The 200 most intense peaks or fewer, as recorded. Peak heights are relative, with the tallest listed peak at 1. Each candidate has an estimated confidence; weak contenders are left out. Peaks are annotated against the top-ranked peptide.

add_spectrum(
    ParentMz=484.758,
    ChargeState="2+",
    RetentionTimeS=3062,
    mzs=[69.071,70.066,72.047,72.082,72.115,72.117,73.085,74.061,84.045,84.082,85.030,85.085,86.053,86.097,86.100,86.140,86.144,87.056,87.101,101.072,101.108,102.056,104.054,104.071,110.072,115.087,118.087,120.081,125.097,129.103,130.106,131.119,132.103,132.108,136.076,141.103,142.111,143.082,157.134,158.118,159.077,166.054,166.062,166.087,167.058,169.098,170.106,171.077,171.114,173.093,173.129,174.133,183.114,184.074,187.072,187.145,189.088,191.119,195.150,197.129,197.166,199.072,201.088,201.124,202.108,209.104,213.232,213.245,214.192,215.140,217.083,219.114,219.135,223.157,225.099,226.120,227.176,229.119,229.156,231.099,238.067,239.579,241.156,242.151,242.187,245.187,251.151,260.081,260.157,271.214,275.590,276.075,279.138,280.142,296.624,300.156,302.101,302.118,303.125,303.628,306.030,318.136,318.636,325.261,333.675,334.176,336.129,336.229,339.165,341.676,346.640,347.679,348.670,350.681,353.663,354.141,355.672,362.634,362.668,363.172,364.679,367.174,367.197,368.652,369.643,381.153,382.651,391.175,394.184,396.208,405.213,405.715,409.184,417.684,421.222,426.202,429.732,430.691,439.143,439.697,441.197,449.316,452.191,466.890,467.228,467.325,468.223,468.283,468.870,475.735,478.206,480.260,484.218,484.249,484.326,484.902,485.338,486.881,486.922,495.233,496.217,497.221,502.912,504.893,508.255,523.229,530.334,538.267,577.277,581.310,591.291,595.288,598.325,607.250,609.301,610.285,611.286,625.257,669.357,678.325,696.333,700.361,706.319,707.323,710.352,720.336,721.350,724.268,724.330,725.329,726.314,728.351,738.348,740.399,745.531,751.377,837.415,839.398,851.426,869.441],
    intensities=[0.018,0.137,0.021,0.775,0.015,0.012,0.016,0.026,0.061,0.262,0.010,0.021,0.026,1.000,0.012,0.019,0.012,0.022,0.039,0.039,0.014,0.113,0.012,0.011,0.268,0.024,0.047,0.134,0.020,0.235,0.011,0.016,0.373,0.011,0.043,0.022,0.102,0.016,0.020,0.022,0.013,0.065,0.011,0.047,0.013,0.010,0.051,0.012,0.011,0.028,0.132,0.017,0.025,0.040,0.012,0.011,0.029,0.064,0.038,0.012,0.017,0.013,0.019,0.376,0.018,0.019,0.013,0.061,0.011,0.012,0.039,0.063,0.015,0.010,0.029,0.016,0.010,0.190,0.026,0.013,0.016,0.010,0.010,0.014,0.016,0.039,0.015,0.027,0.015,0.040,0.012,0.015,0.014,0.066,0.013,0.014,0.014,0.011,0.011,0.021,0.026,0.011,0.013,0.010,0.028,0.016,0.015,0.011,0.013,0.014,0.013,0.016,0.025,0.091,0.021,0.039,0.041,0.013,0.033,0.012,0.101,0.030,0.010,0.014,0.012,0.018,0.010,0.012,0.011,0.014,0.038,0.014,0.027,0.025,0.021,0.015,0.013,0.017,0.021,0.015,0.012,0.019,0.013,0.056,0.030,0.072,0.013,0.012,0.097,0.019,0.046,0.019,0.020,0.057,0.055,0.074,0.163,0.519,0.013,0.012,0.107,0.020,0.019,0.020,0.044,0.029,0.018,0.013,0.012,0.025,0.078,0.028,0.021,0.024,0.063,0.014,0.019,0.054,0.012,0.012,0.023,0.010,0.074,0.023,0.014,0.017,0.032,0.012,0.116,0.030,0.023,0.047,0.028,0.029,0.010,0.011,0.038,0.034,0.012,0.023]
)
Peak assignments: 132.103 y1, 245.187 y2, 598.325 y5, 669.357 y6, 740.399 y7, 869.441 y8, 229.119 b2, 300.156 b3, 508.255 b5, 595.288 b6, 724.330 b7, 362.668 b7++, 837.415 b8, 227.176 y2-H2O, 851.426 y8-H2O, 577.277 b6-H2O, 706.319 b7-H2O, 353.663 b7-H2O++, 201.124 a2, 480.260 a5, 696.333 a7, 115.087 internal AA-CO, 143.082 internal AA, 173.093 internal EA-CO, 189.088 internal SE-CO, 199.072 internal SE-H2O, 201.088 internal EA, 209.104 internal AH, 217.083 internal SE, 225.099 internal HS, 280.142 internal AAH, 336.129 internal HSE-H2O, 354.141 internal HSE, 367.174 internal AAHS, 409.184 internal EAAH, 467.228 internal HSEI, 72.082 immonium V, 84.045 immonium E-H2O, 86.097 immonium L/I, 102.056 immonium E, 110.072 immonium H, 73.085 immonium V 13C, 363.172 b7++ 13C, 707.323 b7-H2O 13C, 725.329 b7 13C
Peptide matches:
- VEAAHSEIL 99%
Modifications: none; Molecular formula: C42H69N11O15; Explained intensity: 44%

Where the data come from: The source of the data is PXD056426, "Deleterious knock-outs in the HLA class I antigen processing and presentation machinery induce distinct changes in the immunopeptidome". Sampled organism(s): Homo sapiens. Sample details: strain: HAP1; material: cultured cells; extract: HLA class I immunopeptides (W6/32 immunoprecipitation). No protease digestion was performed before the peptides were measured. Run on Q Exactive HF, fragmented with HCD.